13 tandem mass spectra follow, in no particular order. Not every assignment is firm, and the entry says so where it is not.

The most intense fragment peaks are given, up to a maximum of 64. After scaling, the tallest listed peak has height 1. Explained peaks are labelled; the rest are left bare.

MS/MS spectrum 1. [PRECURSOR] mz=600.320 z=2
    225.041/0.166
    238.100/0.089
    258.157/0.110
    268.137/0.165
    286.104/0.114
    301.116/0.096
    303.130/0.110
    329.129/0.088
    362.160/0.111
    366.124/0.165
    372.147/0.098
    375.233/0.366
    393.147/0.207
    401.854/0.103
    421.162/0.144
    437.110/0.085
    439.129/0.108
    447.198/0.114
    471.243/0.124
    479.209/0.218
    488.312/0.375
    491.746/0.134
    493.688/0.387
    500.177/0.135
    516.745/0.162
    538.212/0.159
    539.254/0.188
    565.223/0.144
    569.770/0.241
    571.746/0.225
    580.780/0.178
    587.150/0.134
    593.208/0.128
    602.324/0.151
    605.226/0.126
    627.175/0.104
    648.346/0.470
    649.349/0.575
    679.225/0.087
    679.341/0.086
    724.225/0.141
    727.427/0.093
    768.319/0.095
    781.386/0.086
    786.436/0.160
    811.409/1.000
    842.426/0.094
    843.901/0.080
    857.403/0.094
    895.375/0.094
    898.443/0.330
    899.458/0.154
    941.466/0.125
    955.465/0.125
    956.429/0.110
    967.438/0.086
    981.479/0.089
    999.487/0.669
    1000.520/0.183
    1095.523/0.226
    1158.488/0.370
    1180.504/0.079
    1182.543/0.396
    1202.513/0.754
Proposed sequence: not identified
Precursor neutral mass: 1198.625 Da

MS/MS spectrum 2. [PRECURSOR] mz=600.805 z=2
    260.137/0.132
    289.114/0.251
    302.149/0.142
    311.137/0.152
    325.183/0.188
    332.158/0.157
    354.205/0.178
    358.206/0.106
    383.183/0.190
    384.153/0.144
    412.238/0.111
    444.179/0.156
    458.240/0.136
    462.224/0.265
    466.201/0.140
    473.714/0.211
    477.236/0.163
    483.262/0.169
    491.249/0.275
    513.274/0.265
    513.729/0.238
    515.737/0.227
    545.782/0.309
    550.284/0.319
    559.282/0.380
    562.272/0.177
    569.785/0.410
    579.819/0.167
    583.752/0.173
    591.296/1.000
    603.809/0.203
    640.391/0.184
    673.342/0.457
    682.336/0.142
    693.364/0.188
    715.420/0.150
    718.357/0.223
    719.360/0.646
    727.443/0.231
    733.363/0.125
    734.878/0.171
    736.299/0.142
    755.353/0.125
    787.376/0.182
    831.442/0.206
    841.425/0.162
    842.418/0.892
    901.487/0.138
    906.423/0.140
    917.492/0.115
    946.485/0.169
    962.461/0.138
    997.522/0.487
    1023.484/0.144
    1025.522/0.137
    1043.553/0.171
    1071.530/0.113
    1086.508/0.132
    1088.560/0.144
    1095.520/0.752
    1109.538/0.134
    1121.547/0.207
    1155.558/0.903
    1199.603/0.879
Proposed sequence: no peptide assigned
Precursor neutral mass: 1199.595 Da

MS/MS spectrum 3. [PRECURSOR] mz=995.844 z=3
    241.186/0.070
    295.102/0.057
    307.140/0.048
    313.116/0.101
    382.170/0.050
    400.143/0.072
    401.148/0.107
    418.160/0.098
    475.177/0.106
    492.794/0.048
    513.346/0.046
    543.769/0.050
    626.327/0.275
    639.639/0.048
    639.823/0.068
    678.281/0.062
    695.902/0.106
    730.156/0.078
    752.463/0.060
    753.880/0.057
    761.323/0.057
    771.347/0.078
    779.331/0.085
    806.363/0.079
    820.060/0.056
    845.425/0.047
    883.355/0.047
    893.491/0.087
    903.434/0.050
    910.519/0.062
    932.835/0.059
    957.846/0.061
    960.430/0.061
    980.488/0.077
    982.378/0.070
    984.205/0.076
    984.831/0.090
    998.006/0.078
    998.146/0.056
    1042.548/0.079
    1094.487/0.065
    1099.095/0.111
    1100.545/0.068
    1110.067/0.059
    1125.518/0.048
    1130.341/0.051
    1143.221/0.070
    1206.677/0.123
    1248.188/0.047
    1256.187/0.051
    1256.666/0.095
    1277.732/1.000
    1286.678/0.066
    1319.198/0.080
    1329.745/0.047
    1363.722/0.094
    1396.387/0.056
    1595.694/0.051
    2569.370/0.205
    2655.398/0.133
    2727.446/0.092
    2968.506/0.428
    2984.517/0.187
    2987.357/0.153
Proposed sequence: not identified
Precursor neutral mass: 2984.510 Da

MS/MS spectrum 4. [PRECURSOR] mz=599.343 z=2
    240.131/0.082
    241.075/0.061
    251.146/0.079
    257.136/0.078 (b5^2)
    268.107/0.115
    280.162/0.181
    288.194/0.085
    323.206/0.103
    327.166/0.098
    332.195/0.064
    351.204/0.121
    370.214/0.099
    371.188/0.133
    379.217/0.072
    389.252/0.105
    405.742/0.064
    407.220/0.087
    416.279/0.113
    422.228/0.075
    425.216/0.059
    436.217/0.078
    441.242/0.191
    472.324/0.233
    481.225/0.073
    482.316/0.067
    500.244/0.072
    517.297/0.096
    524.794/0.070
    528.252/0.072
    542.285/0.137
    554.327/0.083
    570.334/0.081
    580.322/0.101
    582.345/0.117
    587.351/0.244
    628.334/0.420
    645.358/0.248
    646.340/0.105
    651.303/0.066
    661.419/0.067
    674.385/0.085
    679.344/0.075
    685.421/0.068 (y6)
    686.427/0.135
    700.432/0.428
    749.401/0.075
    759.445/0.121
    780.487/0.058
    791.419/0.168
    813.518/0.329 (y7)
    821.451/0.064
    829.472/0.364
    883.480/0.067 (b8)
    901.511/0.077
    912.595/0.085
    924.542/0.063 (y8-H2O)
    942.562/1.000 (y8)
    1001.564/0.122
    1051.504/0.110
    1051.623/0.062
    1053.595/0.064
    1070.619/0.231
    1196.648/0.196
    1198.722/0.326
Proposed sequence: GTPEKEKLPAK
Confidence: 0.50
Alternative assignments: n/a
Precursor neutral mass: 1196.671 Da

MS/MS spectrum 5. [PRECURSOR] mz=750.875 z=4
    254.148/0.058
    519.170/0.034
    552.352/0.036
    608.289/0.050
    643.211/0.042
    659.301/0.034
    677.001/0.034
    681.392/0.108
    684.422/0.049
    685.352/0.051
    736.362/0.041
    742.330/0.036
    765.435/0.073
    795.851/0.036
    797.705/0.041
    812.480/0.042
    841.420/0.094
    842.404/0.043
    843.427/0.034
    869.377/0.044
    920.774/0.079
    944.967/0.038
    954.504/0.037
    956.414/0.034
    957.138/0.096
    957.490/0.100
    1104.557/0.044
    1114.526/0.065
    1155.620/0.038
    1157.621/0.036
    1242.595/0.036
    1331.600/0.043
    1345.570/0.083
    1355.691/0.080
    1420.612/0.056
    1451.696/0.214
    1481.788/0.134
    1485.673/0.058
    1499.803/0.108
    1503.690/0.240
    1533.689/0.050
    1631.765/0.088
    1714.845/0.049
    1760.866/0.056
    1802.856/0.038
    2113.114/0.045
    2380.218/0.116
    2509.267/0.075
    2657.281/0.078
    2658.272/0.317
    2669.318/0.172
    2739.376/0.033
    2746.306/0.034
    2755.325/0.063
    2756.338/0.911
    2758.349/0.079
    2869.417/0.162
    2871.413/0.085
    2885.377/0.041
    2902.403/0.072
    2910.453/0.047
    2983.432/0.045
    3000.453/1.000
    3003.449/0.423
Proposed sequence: no reliable match
Precursor neutral mass: 2999.471 Da

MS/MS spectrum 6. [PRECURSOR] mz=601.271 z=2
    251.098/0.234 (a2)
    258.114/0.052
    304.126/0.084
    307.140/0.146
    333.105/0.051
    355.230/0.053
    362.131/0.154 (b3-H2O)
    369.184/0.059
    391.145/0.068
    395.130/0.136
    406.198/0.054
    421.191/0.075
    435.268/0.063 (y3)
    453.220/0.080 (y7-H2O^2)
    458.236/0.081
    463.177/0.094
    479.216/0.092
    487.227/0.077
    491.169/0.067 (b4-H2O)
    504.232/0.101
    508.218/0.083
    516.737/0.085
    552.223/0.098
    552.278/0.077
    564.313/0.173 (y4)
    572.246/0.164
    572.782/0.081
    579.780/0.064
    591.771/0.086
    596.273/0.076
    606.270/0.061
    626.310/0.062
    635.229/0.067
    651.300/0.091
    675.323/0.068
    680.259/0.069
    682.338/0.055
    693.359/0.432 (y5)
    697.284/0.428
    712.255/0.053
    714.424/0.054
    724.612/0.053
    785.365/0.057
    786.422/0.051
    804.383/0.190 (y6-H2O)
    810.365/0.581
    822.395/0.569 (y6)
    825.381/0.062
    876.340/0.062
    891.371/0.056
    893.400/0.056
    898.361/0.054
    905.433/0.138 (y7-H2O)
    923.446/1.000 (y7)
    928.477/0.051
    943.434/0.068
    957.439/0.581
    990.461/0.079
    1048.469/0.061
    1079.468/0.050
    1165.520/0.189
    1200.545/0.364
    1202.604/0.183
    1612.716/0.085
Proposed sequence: DYTEEEIFR
Confidence: 0.95
Alternative assignments: n/a
Mods: none
Backbone bonds with an ion: 5 of 8
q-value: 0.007
Precursor neutral mass: 1200.527 Da

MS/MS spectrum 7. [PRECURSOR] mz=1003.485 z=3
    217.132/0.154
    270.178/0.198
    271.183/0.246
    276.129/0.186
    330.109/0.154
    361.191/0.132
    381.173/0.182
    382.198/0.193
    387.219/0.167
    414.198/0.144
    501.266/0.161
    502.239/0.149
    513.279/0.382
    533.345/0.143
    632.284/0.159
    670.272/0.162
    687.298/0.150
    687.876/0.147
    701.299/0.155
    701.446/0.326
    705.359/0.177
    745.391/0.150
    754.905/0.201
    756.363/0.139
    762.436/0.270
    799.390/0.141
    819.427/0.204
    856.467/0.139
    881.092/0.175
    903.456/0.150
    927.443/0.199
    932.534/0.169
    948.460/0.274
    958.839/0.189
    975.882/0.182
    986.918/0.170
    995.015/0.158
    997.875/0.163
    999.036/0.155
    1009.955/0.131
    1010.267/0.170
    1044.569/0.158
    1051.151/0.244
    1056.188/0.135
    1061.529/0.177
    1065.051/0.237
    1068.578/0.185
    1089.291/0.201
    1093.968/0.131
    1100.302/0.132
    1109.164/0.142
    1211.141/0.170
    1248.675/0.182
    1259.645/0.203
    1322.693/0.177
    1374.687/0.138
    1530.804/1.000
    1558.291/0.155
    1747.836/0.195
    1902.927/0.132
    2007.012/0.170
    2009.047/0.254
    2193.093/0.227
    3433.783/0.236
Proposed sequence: none found
Precursor neutral mass: 3007.433 Da

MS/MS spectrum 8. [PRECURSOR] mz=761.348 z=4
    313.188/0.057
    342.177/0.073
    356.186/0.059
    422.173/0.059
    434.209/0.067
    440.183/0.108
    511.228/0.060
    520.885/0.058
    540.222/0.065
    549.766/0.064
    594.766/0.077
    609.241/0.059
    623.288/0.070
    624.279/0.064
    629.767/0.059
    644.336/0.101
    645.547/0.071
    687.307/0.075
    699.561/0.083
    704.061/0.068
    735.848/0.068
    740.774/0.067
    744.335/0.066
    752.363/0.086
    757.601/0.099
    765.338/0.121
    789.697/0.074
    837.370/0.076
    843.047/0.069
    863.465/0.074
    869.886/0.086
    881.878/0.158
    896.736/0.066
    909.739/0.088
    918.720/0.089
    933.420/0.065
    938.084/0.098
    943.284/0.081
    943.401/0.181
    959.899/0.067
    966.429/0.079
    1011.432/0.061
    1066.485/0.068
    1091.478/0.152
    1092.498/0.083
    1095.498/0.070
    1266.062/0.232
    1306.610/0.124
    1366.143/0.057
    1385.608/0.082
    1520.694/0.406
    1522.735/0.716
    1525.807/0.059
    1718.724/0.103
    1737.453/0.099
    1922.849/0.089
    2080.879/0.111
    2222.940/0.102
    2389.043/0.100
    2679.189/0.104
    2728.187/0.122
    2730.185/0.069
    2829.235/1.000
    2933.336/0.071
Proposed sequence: unknown
Precursor neutral mass: 3041.363 Da

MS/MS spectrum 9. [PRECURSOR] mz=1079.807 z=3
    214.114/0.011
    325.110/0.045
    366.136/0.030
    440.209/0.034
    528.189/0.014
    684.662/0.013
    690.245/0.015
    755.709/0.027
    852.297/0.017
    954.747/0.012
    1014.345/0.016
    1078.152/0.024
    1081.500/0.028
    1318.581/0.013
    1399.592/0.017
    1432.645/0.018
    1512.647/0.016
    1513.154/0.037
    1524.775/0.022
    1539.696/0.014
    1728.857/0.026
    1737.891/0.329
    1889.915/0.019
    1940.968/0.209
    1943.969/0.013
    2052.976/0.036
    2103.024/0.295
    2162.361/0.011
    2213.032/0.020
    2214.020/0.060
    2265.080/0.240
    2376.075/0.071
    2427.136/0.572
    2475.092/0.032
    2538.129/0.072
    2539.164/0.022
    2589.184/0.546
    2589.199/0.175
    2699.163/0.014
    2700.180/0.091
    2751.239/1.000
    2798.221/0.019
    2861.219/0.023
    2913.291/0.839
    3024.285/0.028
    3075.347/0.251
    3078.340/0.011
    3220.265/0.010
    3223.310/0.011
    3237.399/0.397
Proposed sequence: none found
Precursor neutral mass: 3236.399 Da

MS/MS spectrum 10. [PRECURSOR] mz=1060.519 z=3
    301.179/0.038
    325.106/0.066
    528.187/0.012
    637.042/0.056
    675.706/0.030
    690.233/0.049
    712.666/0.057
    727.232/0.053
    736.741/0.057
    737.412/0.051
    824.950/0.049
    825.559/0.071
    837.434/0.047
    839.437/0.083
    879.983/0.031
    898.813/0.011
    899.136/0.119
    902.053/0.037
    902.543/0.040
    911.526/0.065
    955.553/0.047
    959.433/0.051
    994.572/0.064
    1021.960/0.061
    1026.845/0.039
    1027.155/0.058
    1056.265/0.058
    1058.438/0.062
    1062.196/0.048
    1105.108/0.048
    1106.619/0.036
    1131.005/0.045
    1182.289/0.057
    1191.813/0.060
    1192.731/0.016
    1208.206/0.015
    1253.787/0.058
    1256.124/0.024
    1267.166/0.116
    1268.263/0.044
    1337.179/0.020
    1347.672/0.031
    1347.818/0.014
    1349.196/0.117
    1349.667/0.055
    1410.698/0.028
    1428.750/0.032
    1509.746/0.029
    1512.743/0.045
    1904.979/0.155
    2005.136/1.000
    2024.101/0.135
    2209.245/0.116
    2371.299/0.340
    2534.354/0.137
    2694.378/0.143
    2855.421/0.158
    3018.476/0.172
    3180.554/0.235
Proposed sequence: unknown
Precursor neutral mass: 3178.535 Da

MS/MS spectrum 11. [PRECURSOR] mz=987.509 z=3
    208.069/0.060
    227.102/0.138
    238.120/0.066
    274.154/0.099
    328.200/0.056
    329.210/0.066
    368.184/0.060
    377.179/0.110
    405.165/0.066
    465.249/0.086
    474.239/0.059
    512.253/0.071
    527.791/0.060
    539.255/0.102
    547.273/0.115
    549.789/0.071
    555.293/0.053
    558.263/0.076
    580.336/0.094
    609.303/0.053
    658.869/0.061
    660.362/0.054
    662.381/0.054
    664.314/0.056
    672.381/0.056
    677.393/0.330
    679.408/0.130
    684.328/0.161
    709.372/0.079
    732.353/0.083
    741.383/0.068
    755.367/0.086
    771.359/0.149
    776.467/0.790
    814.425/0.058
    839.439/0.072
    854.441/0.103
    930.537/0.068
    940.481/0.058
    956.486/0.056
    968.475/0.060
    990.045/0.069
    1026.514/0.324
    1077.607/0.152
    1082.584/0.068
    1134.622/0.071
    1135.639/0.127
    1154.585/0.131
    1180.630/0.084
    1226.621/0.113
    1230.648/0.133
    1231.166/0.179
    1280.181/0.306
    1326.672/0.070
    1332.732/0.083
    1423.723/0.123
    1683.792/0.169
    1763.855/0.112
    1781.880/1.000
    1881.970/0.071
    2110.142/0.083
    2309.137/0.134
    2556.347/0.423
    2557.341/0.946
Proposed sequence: not identified
Precursor neutral mass: 2959.505 Da

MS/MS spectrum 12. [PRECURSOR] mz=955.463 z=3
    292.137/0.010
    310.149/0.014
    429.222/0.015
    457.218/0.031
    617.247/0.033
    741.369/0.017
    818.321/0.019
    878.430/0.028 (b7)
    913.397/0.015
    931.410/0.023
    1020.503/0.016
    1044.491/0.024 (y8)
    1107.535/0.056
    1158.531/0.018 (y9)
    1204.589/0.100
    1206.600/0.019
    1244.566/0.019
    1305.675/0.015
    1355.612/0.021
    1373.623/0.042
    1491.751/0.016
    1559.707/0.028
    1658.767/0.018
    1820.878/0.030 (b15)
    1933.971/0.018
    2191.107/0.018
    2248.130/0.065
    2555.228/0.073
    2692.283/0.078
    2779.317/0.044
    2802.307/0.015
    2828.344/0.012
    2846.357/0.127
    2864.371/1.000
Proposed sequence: EQLC[+57.0215]IHPEVKKQESNHMQISLC[+57.0215]R
Confidence: 0.50
Alternative assignments: DLIDKIGGWNITGPWDEDSFMDVLK [0.05]
The fragments do not clearly separate these candidates.
Precursor neutral mass: 2863.367 Da

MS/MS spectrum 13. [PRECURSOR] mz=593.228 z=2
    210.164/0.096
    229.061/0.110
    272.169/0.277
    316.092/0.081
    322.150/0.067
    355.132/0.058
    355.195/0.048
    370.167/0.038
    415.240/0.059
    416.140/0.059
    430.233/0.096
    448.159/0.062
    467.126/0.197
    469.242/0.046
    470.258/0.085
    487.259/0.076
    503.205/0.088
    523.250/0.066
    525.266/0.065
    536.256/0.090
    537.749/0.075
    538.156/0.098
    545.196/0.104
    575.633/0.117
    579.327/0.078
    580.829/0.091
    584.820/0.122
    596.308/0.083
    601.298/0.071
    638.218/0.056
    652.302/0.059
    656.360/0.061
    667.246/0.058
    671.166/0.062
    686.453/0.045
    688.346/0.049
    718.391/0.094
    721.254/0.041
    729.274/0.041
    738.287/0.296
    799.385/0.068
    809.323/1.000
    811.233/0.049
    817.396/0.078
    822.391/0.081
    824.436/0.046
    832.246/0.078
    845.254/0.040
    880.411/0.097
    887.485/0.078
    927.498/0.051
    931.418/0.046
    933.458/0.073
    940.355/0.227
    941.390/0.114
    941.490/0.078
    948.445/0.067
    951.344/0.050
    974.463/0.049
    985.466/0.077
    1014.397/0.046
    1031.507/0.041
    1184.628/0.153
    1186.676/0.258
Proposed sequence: no confident match
Precursor neutral mass: 1184.441 Da

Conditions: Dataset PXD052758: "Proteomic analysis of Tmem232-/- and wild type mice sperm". The sample was prepared from Mus musculus. Digest: trypsin. Instrument of acquisition: timsTOF Pro. These are deconvoluted peaks, so an ion of higher charge, the precursor included, can appear at its 1+ m/z.